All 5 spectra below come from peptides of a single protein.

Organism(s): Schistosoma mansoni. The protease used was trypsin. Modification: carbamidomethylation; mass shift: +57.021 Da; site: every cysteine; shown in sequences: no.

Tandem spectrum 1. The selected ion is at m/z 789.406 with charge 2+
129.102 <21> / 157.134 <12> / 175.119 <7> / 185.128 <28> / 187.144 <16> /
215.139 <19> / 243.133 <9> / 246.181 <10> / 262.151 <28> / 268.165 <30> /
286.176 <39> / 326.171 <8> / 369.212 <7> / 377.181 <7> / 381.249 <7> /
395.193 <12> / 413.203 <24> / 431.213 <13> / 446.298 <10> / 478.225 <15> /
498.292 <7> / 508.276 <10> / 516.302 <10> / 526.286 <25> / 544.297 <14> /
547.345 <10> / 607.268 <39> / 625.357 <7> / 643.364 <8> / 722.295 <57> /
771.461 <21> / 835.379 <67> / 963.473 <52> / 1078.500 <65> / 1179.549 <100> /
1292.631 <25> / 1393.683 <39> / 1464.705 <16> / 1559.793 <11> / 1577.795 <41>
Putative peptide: IATLTDKIDESESR
Chance of being right: 0.99
Peak annotations: 157.134 [a2], 175.119 [y1], 185.128 [b2], 187.144 [int TL-CO], 215.139 [int TL], 262.151 [y2], 268.165 [b3-H2O], 286.176 [b3], 381.249 [b4-H2O], 431.213 [int TLTD], 478.225 [y4], 607.268 [y5], 722.295 [y6], 835.379 [y7], 963.473 [y8], 1078.500 [y9], 1179.549 [y10], 1292.631 [y11], 1393.683 [y12], 1464.705 [y13], 1577.795 [prec]

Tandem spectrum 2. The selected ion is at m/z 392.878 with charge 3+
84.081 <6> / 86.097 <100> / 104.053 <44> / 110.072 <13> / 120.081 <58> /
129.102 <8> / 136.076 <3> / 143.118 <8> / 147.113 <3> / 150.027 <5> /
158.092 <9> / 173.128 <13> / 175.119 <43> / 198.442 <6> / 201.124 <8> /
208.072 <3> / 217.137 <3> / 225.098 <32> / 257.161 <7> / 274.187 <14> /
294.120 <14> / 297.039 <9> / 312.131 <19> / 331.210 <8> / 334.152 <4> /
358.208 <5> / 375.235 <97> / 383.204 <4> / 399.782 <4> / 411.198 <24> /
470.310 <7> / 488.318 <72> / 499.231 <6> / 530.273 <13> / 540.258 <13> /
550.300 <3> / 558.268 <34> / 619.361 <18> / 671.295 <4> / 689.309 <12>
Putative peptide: SHSVFMITVR
Chance of being right: 0.99
Peak annotations: 86.097 [imm(L/I)], 104.053 [imm(M)], 110.072 [imm(H)], 120.081 [imm(F)], 158.092 [y1-NH3], 173.128 [int TV-CO], 175.119 [y1], 201.124 [int TV], 225.098 [b2], 257.161 [y2-NH3], 274.187 [y2], 294.120 [b3-H2O], 312.131 [b3], 358.208 [y3-NH3], 375.235 [y3], 383.204 [a4], 411.198 [b4], 470.310 [y4-H2O], 488.318 [y4], 530.273 [a5], 540.258 [b5-H2O], 558.268 [b5], 619.361 [y5], 671.295 [b6-H2O], 689.309 [b6]

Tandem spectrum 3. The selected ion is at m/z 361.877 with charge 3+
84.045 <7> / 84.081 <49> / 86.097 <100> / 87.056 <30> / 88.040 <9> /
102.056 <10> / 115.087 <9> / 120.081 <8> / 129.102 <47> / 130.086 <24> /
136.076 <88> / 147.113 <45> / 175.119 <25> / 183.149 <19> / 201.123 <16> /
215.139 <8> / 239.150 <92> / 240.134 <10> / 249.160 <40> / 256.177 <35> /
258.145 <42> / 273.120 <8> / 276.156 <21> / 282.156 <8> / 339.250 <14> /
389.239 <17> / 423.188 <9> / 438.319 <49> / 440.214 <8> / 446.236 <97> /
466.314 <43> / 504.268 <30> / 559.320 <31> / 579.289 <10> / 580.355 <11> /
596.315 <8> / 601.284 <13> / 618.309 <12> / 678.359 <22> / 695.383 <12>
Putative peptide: VRPLNDLEK
Chance of being right: 0.99
Peak annotations: 84.045 [imm(E-H2O)], 84.081 [imm(K-NH3)], 86.097 [imm(L/I)], 87.056 [imm(N)], 88.040 [imm(D)], 102.056 [imm(E)], 120.081 [b2-NH3++], 129.102 [y1-H2O], 130.086 [y1-NH3], 147.113 [y1], 239.150 [b2-NH3], 256.177 [b2], 258.145 [y2-H2O], 276.156 [y2], 389.239 [y3], 438.319 [a4], 440.214 [int PLND], 466.314 [b4], 504.268 [y4], 580.355 [b5], 601.284 [y5-NH3], 618.309 [y5], 678.359 [b6-NH3], 695.383 [b6]

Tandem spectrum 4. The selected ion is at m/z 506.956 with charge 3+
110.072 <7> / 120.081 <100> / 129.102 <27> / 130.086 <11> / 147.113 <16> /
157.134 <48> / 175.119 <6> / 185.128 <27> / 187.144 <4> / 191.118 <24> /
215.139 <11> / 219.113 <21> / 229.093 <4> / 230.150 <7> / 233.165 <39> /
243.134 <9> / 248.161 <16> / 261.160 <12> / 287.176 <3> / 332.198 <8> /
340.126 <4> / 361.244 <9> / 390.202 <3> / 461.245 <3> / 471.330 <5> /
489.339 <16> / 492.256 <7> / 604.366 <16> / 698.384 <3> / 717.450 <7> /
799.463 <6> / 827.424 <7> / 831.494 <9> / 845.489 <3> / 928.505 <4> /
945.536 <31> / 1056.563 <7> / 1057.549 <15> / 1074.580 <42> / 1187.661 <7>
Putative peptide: IAFLENNLDKLTK
Chance of being right: 0.99
Peak annotations: 120.081 [imm(F)], 129.102 [y1-H2O], 130.086 [y1-NH3], 147.113 [y1], 157.134 [a2], 185.128 [b2], 187.144 [int LT-CO], 191.118 [int AF-CO], 215.139 [int LT], 219.113 [int AF], 229.093 [int NN], 230.150 [y2-H2O], 233.165 [int FL-CO], 243.134 [int LE], 248.161 [y2], 261.160 [int FL], 332.198 [b3], 361.244 [y3], 390.202 [int FLE], 471.330 [y4-H2O], 489.339 [y4], 604.366 [y5], 717.450 [y6], 831.494 [y7], 928.505 [y8-NH3], 945.536 [y8], 1056.563 [y9-H2O], 1057.549 [y9-NH3], 1074.580 [y9], 1187.661 [y10]

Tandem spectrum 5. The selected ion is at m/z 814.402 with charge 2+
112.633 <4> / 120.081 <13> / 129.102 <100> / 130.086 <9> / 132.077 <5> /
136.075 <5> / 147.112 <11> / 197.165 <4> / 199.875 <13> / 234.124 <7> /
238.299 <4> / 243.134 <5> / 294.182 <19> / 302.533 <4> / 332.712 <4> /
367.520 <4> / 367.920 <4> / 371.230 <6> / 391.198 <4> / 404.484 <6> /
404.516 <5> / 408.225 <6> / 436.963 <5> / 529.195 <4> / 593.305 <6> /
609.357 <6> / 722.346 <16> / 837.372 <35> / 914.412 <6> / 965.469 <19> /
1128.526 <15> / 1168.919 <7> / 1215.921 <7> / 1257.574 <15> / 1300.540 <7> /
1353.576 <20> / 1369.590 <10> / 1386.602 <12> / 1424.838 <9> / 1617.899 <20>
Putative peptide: KLEEYKDEANNFK
Chance of being right: 0.99
Peak annotations: 120.081 [imm(F)], 129.102 [y1-H2O], 130.086 [y1-NH3], 136.075 [imm(Y)], 147.112 [y1], 243.134 [int LE], 294.182 [y2], 371.230 [b3], 391.198 [y3-NH3], 408.225 [y3], 593.305 [y5], 722.346 [y6], 837.372 [y7], 965.469 [y8], 1128.526 [y9], 1257.574 [y10], 1369.590 [y11-NH3], 1386.602 [y11]

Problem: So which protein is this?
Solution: Kinesin heavy chain (A0A3Q0KBF8).

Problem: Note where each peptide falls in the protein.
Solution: VRPLNDLEK (11-19), SHSVFMITVR (202-211), IATLTDKIDESESR (671-684), KLEEYKDEANNFK (758-770), IAFLENNLDKLTK (913-925).

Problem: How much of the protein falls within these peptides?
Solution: 59 of 1040 residues covered (6%).